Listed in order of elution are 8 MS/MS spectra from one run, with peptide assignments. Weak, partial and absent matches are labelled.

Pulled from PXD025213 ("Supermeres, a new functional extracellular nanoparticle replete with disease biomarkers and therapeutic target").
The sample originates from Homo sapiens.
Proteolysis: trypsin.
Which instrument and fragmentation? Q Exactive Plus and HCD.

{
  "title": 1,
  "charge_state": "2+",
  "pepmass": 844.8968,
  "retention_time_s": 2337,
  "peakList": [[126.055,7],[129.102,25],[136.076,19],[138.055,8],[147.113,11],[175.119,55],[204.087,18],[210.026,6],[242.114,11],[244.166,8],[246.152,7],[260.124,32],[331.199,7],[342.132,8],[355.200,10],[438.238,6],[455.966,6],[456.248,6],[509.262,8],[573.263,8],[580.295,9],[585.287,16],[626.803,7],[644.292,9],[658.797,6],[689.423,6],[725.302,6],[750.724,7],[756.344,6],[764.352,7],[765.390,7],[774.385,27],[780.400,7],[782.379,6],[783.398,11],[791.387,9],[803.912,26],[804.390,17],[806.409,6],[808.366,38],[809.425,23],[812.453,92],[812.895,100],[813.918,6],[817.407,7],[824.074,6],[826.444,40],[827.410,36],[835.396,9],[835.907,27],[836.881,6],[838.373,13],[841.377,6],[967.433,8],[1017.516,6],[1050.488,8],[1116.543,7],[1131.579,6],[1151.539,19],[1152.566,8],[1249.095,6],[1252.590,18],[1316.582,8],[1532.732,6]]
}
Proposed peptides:
- TGTITTFEH[+57.0215]AHNM[+15.9949]R [0.75]
- another sequence or form [0.25]
Explained peaks: 175.119 y(1); 573.263 y(4); 644.292 y(5); 838.373 y(6); 967.433 y(7); 1316.582 y(10); 658.797 y(10) 2+; 260.124 b(3); 1116.543 b(10); 509.262 y(4)-CH4SO; 580.295 y(5)-CH4SO; 1050.488 y(8)-CH4SO; 1151.539 y(9)-CH4SO; 1252.590 y(10)-CH4SO; 242.114 b(3)-H2O; 355.200 b(4)-H2O; 456.248 b(5)-H2O; 812.895 precursor-CH4SO 2+

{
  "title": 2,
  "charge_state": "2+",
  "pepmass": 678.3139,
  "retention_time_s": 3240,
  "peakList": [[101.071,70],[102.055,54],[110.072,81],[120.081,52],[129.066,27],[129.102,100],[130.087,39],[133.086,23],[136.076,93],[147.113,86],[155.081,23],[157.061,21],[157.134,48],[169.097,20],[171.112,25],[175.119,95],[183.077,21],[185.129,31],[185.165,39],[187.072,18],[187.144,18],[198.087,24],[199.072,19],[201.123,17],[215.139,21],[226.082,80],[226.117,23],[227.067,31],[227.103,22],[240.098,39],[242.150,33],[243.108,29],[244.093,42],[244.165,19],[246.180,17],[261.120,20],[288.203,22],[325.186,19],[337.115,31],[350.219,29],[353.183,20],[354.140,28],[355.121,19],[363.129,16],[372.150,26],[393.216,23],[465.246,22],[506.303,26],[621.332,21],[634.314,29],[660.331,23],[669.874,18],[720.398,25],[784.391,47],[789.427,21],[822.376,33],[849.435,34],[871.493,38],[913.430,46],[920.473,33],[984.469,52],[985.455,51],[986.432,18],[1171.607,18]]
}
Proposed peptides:
- [+42.0106]-SNQAEYDLM[+15.9949]VK [0.75]
- another sequence or form [0.25]
Explained peaks: 147.113 y(1); 246.180 y(2); 393.216 y(3); 506.303 y(4); 621.332 y(5); 784.391 y(6); 913.430 y(7); 984.469 y(8); 244.093 b(2); 372.150 b(3); 129.102 y(1)-H2O; 130.087 y(1)-NH3; 849.435 y(7)-CH4SO; 920.473 y(8)-CH4SO; 226.082 b(2)-H2O; 227.067 b(2)-NH3; 354.140 b(3)-H2O; 355.121 b(3)-NH3; 102.055 a(1); 101.071 imm Q; 136.076 imm Y

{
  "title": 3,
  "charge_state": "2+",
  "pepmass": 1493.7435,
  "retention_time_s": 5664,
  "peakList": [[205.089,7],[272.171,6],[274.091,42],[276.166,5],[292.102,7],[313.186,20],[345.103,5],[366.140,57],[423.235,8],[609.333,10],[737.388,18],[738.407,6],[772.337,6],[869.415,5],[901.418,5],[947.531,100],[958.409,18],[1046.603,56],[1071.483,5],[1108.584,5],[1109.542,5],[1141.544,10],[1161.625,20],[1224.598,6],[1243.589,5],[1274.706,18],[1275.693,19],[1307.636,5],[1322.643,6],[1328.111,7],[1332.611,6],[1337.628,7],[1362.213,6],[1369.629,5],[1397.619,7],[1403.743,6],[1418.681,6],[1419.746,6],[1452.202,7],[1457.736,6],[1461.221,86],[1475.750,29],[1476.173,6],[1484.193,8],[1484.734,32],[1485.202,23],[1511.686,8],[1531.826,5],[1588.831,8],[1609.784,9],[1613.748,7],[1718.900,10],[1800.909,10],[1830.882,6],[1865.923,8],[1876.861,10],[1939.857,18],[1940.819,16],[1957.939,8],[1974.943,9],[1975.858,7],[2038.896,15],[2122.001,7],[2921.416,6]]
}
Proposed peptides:
- AQLYIDC[+57.0215]EKM[+15.9949]ENAELDVPIQSVFTR with an M+1 precursor [0.99]
Modifications: carbamidomethylation on C7 and oxidation on M10; Source protein: Thrombospondin-1 (THBS1, P07996); Location: 165-189; Taxon: Homo sapiens
Explained peaks: 276.166 y(2); 423.235 y(3); 609.333 y(5); 737.388 y(6); 947.531 y(8); 1046.603 y(9); 1161.625 y(10); 1274.706 y(11); 1403.743 y(12); 1588.831 y(14); 1141.544 y(19) 2+; 313.186 b(3); 1397.619 b(11); 1939.857 b(16); 2038.896 b(17); 1800.909 y(16)-CH4SO; 1109.542 y(19)-CH4SO 2+; 1328.111 y(22)-H2O 2+; 1461.221 precursor-CH4SO 2+; 1484.193 precursor-H2O 2+

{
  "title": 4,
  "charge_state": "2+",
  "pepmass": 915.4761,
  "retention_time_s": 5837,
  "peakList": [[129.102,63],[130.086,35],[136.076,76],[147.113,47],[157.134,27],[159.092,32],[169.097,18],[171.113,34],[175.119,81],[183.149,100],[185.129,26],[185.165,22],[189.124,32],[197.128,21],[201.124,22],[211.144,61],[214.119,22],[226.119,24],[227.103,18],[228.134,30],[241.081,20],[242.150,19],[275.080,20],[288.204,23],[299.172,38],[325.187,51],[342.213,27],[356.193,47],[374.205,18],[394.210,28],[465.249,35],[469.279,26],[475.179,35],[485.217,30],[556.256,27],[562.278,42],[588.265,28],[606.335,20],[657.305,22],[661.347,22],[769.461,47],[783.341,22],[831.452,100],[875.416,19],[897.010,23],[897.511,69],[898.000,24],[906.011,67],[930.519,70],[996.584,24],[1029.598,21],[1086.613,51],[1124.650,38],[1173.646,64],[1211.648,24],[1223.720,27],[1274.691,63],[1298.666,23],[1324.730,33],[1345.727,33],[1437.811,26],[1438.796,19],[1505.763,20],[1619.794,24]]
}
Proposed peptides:
- [+26.0157]-AINC[+57.0215]ATSGVVGLVNC[+57.0215]LR [0.85]
- another sequence or form [0.15]
Modifications: an acetaldehyde adduct on the N-terminus, carbamidomethylation on C4 and carbamidomethylation on C15; Precursor error: +4.8 ppm; Source protein: Fatty acid synthase (FASN, P49327); Location: 1445-1461; Taxon: Homo sapiens
Explained peaks: 175.119 y(1); 288.204 y(2); 562.278 y(4); 661.347 y(5); 831.452 y(7); 930.519 y(8); 1029.598 y(9); 1086.613 y(10); 1173.646 y(11); 1274.691 y(12); 1345.727 y(13); 1505.763 y(14); 1619.794 y(15); 211.144 b(2); 325.187 b(3); 485.217 b(4); 556.256 b(5); 657.305 b(6); 783.341 b(8)-H2O; 183.149 a(2); 171.113 GL internal; 214.119 VN internal; 228.134 IN internal; 275.080 NC[+57.0215] internal

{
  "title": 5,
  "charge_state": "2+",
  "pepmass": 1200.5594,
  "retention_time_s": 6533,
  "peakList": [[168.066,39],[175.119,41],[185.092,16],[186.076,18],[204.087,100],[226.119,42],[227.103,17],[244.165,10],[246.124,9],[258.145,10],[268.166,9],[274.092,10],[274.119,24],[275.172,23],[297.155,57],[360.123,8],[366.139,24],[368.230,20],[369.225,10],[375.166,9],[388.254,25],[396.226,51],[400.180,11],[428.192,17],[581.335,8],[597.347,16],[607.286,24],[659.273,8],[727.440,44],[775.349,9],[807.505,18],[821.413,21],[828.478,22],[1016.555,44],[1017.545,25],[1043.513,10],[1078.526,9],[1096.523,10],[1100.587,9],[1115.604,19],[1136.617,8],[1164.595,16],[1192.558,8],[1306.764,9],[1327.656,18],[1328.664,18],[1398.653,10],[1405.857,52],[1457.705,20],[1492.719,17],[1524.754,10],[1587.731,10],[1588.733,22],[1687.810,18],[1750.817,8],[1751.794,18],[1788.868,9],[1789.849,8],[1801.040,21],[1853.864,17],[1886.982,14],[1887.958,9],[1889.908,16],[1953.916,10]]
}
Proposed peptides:
- SWTATTYMEYETLTLGDM[+15.9949]IR with an M+2 precursor [0.90]
Modifications: oxidation on M18; Source protein: Dipeptidyl peptidase 1 (CTSC, P53634); Location: 184-203; Taxon: Homo sapiens
Explained peaks: 175.119 y(1); 607.286 y(5); 821.413 y(7); 1164.595 y(10); 1327.656 y(11); 1587.731 y(13); 1750.817 y(14); 274.119 b(2); 375.166 b(3); 1017.545 y(9)-H2O; 1100.587 y(10)-CH4SO; 428.192 b(4)-H2O; 246.124 a(2); 1328.664 y(11) isotope; 1588.733 y(13) isotope

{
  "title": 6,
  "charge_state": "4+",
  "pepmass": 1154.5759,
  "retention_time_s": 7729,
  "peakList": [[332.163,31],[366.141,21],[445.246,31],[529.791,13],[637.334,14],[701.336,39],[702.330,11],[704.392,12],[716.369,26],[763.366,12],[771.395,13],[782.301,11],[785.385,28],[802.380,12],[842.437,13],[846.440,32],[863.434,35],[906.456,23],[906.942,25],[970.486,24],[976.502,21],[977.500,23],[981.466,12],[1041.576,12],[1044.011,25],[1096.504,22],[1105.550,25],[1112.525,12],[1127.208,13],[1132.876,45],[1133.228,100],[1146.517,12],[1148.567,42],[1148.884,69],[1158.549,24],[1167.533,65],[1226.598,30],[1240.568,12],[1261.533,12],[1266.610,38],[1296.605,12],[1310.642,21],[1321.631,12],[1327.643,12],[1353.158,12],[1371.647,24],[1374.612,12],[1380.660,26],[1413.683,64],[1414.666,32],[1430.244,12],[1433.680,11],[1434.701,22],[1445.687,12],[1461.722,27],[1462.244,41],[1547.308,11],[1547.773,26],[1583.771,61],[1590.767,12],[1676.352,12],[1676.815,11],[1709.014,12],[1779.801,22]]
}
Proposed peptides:
- EITFENGEELTEEGLPFLILFHM[+15.9949]KEDTESLEIFQNEVAR with an M+2 precursor [0.35]
- EITFEN[+0.9840]GEELTEEGLPFLILFHM[+15.9949]KEDTESLEIFQNEVAR with an M+1 precursor [0.20]
- another sequence or form [0.45]
A deamidated peptide is hard to tell from a heavier isotope of the unmodified one.
Explained peaks, taking the likeliest candidate: 716.369 y(6); 863.434 y(7); 976.502 y(8); 1105.550 y(9); 1434.701 y(12); 1779.801 y(15); 1096.504 y(18) 2+; 1226.598 y(20) 2+; 1461.722 y(24) 2+; 1380.660 b(35) 3+; 1374.612 b(12)-H2O; 977.500 y(8) isotope

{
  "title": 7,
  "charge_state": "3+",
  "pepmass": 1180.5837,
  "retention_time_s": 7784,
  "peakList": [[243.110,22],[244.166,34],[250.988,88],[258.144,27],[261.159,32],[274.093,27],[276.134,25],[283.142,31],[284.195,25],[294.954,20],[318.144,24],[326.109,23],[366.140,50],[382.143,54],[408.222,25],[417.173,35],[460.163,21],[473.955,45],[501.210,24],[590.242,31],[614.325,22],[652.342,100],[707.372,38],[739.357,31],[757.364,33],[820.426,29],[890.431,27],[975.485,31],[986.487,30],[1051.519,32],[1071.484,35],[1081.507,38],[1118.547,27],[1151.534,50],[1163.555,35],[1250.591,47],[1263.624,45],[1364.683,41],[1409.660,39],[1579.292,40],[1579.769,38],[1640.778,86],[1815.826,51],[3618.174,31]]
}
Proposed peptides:
- AM[+15.9949]YFTQALQAGTVWVNTYNIVTC[+57.0215]HTPFGGFK with an M+1 precursor [0.25]
- AM[+15.9949]YFTQ[+0.9840]ALQAGTVWVNTYNIVTC[+57.0215]HTPFGGFK [0.15]
- AM[+15.9949]YFTQALQ[+0.9840]AGTVWVNTYNIVTC[+57.0215]HTPFGGFK [0.15]
- another sequence or form [0.45]
A deamidated peptide is hard to tell from a heavier isotope of the unmodified one.
Explained peaks, taking the likeliest candidate: 408.222 y(4); 652.342 y(6); 890.431 y(8); 1151.534 y(10); 1250.591 y(11); 739.357 y(13) 2+; 1640.778 y(14); 1579.292 y(28) 2+; 382.143 b(3); 318.144 b(3)-CH4SO; 258.144 GTV internal

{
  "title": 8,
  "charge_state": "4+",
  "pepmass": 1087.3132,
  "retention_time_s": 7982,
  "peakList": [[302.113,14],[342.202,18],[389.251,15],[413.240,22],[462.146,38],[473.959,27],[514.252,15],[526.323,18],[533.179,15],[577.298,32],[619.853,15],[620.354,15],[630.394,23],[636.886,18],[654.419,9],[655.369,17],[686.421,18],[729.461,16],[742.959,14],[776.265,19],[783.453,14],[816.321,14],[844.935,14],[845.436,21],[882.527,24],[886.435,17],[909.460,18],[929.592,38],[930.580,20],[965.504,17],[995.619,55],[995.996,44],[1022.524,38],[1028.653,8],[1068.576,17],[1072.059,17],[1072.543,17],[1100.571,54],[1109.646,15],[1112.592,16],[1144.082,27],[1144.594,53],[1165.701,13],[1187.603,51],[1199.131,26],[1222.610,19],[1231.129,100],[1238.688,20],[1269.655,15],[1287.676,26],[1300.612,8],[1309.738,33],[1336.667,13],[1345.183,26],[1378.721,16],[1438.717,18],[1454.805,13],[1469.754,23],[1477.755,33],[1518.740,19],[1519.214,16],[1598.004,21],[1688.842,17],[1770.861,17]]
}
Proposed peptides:
- VLEALKDLINEAC[+57.0215]WDISSSGVNLQSM[+15.9949]DSSHVSLVQLTLR with an M+2 precursor [0.99]
Modifications: carbamidomethylation on C13 and oxidation on M26; Source protein: Proliferating cell nuclear antigen (PCNA, P12004); Location: 15-53; Taxon: Homo sapiens
Explained peaks: 389.251 y(3); 630.394 y(5); 729.461 y(6); 929.592 y(8); 1028.653 y(9); 1165.701 y(10); 1454.805 y(13); 1688.842 y(15); 844.935 y(15) 2+; 965.504 y(17) 2+; 1022.524 y(18) 2+; 1072.059 y(19) 2+; 1100.571 y(20) 2+; 1144.082 y(21) 2+; 1187.603 y(22) 2+; 1231.129 y(23) 2+; 1287.676 y(24) 2+; 1345.183 y(25) 2+; 342.202 b(3); 413.240 b(4); 526.323 b(5); 654.419 b(6); 882.527 b(8); 995.619 b(9); 1109.646 b(10); 1238.688 b(11); 619.853 b(11) 2+; 1309.738 b(12); 655.369 b(12) 2+; 1469.754 b(13); 1770.861 b(15); 1068.576 y(20)-CH4SO 2+; 1222.610 y(23)-NH3 2+; 1336.667 y(25)-NH3 2+; 302.113 WD internal; 462.146 C[+57.0215]WD internal; 533.179 AC[+57.0215]WD internal; 620.354 b(11) 2+ isotope; 845.436 y(15) 2+ isotope